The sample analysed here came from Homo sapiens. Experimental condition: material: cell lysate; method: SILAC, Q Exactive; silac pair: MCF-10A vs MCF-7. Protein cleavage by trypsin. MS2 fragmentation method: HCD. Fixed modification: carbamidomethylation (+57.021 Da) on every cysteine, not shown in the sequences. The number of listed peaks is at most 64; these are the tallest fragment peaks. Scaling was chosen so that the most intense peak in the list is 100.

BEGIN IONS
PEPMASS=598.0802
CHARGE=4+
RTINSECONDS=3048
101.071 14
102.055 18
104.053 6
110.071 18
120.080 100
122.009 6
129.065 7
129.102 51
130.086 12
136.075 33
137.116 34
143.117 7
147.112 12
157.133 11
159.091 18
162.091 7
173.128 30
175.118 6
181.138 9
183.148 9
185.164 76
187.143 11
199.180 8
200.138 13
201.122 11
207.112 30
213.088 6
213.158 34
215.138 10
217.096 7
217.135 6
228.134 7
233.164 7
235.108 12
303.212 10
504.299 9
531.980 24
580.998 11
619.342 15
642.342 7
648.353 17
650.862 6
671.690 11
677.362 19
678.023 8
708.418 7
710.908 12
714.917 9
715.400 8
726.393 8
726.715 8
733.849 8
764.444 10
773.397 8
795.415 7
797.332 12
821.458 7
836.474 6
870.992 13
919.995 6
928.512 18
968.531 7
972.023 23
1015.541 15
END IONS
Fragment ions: 147.112 (y1), 303.212 (y2), 821.458 (y6), 968.531 (y7), 650.862 (y10 2+), 714.917 (y11 2+), 764.444 (y12 2+), 870.992 (y15 2+), 580.998 (y15 3+), 928.512 (y16 2+), 619.342 (y16 3+), 972.023 (y17 2+), 648.353 (y17 3+), 1015.541 (y18 2+), 677.362 (y18 3+), 726.393 (y19 3+), 213.158 (b2), 129.102 (y1-H2O), 130.086 (y1-NH3), 642.342 (y10-NH3 2+), 919.995 (y16-NH3 2+), 185.164 (a2), 207.112 (internal FS-CO), 217.096 (internal FS-H2O), 235.108 (internal FS), 101.071 (immonium Q), 120.080 (immonium F)
Rank 1: VLFSSN[+0.9840]GGVVKGFKFFQKDRK
Match probability: 99%
Monoisotopic mass: 2388.2954 Da
Explained intensity: 56%
From protein: Polypyrimidine tract-binding protein 1 (PTBP1, P26599)
Protein's organism: Homo sapiens
Neutral mass: 2388.292 Da
Order not fixed by the main ion series: V1-L2, G7-V9, G12-K14, F16-D19